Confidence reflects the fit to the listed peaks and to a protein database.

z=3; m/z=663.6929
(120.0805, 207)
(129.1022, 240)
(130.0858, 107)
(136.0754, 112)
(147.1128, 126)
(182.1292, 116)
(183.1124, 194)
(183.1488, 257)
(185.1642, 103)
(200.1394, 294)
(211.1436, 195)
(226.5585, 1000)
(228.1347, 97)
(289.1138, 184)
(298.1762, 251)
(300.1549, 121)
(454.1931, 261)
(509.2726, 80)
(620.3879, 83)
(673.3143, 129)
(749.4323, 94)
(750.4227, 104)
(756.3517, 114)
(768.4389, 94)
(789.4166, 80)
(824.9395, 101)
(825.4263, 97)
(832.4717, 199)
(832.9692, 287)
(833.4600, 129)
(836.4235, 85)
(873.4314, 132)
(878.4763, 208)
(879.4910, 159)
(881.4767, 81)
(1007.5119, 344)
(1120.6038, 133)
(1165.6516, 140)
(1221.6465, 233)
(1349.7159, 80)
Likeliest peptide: QVLADLQTIEEEFGRLK (99%)
Precursor error: -0.5 ppm
Matched intensity: 41%
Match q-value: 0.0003
Source protein: Ornithine carbamoyltransferase (argF, A0ABX5QQI8)
Protein positions: 138-154
Species: Fervidobacterium changbaicum
Precursor neutral mass: 1988.057 Da
Cleavage: one end was not made by the enzyme
Order not shown by the fragments: Q1-V2, D5-L6, F13-L16
Peaks accounted for: 1007.5119 -> y8 | 200.1394 -> a2 | 129.1022 -> y1-18 | 1221.6465 -> y10 | 878.4763 -> y7 | 120.0805 -> imm. F | 1120.6038 -> y9 | 147.1128 -> y1 | 300.1549 -> int(LAD) | 130.0858 -> y1-17 | 750.4227 -> b7-18 | 824.9395 -> y14^2+ | 228.1347 -> b2 | 768.4389 -> b7 | 749.4323 -> y6 | 620.3879 -> y5 | 881.4767 -> y15^2+ | 1349.7159 -> y11 | 509.2726 -> b5-18 | 789.4166 -> y13^2+

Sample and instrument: The biological material was derived from Fervidobacterium changbaicum. Sample details: strain: CBS-1; genome: CP026721. enzyme=trypsin. MS instrument: Orbitrap Exploris 480.